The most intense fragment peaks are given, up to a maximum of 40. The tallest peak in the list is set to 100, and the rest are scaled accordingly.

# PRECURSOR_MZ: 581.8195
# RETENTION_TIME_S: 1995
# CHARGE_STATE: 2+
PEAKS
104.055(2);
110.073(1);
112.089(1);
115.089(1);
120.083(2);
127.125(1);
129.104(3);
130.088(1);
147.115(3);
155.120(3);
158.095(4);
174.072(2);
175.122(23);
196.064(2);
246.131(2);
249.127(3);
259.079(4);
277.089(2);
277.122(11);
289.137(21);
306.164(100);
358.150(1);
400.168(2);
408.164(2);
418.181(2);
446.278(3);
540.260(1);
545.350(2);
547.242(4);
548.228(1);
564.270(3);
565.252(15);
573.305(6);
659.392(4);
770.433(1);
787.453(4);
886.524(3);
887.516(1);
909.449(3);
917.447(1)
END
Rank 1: not identified

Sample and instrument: Sample details: material: bacterial cells; medium: meat simulation medium; time: exponential growth phase. Proteolysis: trypsin. Fragmentation was carried out by HCD, with Q Exactive HF-X as the instrument.